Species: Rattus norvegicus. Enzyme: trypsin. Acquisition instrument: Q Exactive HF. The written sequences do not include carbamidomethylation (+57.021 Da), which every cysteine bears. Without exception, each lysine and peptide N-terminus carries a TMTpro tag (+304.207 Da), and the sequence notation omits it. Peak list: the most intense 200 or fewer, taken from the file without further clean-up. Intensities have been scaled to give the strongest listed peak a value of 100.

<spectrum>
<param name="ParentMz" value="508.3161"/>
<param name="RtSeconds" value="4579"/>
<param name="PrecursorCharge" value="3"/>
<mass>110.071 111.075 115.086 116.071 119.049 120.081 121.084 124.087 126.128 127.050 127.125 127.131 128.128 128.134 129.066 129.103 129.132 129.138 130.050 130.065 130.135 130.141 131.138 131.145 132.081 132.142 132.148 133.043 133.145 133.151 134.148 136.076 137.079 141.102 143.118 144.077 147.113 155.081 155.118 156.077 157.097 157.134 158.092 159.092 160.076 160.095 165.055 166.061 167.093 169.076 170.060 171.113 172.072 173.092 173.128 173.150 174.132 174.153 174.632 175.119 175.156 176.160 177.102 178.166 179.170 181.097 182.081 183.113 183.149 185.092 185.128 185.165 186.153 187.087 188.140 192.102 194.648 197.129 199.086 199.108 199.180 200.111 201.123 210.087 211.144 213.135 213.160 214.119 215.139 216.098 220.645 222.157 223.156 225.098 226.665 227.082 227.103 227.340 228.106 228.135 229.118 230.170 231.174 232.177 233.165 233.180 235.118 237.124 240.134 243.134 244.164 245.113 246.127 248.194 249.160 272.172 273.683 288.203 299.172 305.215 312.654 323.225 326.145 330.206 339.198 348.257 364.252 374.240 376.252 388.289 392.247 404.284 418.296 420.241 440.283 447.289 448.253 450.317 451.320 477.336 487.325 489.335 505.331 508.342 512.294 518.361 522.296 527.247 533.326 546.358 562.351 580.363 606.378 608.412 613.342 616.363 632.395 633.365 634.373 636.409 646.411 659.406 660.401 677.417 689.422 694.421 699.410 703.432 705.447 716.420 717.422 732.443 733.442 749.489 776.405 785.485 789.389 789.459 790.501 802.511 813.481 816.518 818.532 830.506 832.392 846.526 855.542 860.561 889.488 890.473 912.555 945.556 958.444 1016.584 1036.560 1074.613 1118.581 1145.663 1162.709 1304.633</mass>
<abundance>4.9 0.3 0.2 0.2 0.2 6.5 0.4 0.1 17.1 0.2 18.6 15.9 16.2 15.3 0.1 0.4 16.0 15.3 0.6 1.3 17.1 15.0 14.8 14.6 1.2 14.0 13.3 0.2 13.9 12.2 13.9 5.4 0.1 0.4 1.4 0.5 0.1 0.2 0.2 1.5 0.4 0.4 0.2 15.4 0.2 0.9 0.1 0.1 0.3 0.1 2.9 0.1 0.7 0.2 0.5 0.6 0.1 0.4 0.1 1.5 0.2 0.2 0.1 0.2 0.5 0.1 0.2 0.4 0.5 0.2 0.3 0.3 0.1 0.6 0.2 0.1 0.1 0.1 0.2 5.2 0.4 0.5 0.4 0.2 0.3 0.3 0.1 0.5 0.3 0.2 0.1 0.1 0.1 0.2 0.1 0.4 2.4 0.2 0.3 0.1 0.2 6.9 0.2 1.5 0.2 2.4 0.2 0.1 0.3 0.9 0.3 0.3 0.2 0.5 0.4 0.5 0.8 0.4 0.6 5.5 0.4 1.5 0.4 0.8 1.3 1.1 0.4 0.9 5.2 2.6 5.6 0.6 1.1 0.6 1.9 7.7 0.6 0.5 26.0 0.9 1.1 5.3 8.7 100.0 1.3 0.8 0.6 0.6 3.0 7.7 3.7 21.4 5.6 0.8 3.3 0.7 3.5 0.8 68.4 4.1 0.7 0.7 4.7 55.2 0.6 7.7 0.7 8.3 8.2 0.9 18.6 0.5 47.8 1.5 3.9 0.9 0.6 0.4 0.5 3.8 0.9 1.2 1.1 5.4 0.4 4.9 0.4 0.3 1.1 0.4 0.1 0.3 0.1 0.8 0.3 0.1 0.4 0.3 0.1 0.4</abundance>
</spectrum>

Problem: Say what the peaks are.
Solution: reporter ion 126.13, reporter ion 127.13, reporter ion 127.13, reporter ion 128.13, reporter ion 128.13, reporter ion 129.13, reporter ion 129.14, reporter ion 130.14, reporter ion 130.14, reporter ion 131.14, reporter ion 131.15, reporter ion 132.14, reporter ion 132.15, reporter ion 133.15, reporter ion 133.15, reporter ion 134.15, internal IP-CO 183.15, internal VI-CO 185.17, internal PE-CO 199.11, internal PE-CO isotope 200.11, internal EV-CO 201.12, internal IP 211.14, internal VI 213.16, internal LE-CO 215.14, internal PE 227.10, internal PE isotope 228.11, internal EV 229.12, internal LE 243.13, whole tag 305.22, y3-H2O++ 330.21, a1 364.25, b1 392.25, y1 451.32, a2 477.34, b2-H2O 487.33, b2 505.33, y2-H2O 562.35, y2 580.36, a3 606.38, b3-H2O 616.36, b3 634.37, y3-H2O 659.41, y3 677.42, a4 705.45, b4 733.44, y4 790.50, a5 818.53, b5 846.53

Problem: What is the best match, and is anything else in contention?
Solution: SLEVIPEK
Chance of being right: 0.99
Alternatives: none in contention

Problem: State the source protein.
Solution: Phosphoinositide phospholipase C (Plcl2, F1M324), residues 1114 to 1121.

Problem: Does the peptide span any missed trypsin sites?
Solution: None were missed.